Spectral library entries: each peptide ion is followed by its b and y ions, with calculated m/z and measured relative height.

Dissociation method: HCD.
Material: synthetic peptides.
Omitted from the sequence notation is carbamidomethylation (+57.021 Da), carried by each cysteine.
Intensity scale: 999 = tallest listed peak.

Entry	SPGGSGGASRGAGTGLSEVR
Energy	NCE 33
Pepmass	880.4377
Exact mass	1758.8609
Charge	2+
#mass/charge|Intensity|Annotation
175.119|427|y1
185.092|51|b2
242.114|25|b3
274.187|999|y2
299.135|53|b4
386.167|46|b5
403.230|20|y3
490.262|54|y4
571.247|23|b8
603.346|20|y5
630.836|20|y13++
635.810|59|b16++
659.347|44|y14++
660.367|48|y6
679.326|24|b17++
687.858|23|y15++
731.374|20|y16++
743.848|81|b18++
759.885|25|y17++
761.415|23|y7
788.395|349|y18++
793.382|72|b19++
814.380|145|b10
818.437|108|y8
836.922|85|y19++
889.474|69|y9
942.439|51|b12
946.495|272|y10
1100.508|19|b14
1157.529|20|b15
1270.613|74|b16
1357.646|116|b17
1486.688|429|b18
1585.756|87|b19
//

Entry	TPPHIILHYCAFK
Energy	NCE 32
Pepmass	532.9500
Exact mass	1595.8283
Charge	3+
#mass/charge|Intensity|Annotation
147.113|190|y1
199.108|239|b2
294.181|138|y2
365.218|68|y3
413.189|179|y6++
455.269|20|b8++
469.731|59|y7++
525.249|154|y4
526.273|66|y8++
546.303|25|b5
582.815|184|y9++
616.816|85|b10++
651.345|696|y10++
652.334|87|b11++
688.312|460|y5
699.871|999|y11++
748.398|121|y12++
825.371|358|y6
938.455|282|y7
1051.539|480|y8
1164.623|448|y9
//

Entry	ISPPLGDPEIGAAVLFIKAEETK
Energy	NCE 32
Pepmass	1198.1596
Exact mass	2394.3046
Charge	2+
#mass/charge|Intensity|Annotation
395.229|21|b4
506.246|17|y4
577.283|53|y5
680.361|15|b7
705.378|39|y6
818.462|24|y7
858.483|38|y16++
965.530|35|y8
1049.575|65|y20++
1078.614|32|y9
1098.102|999|y21++
1141.618|61|y22++
1248.720|23|y11
1376.778|82|y13
1489.862|22|y14
1715.958|183|y16
1888.006|13|y18
//